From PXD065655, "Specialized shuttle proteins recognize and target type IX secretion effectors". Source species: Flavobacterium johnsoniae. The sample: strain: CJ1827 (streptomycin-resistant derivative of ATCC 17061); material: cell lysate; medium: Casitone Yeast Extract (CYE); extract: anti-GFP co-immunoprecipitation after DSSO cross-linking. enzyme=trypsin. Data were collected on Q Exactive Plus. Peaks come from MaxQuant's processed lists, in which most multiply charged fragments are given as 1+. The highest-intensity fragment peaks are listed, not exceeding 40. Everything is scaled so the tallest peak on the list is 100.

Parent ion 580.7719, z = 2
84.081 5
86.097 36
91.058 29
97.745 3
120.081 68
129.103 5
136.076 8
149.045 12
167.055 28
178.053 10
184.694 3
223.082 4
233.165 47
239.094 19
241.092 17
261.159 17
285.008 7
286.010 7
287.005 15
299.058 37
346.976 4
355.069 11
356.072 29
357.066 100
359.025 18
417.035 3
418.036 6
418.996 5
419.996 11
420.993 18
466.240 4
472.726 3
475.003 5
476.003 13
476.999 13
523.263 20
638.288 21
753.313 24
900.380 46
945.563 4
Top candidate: FLFDN[+0.9840]GYQR
Probability: 99%
Formula: C54H73N13O16 | Matched intensity: 40% | Backbone bonds with an ion: 5 of 8 | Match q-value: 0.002 | Protein: Hypothetical lipoprotein (Fjoh_3915, A5FCZ6) | Residues: 259-267 | Organism: Flavobacterium johnsoniae | Measured neutral mass: 1159.529 Da | Residues whose order the peaks leave open: F1-L2, Y7-R9
Fragment ions:
imm(L/I): 86.097
imm(F): 120.081
imm(Y): 136.076
a2: 233.165
b2: 261.159
y3: 466.240
b4: 523.263
b5: 638.288
y6: 753.313
y7: 900.380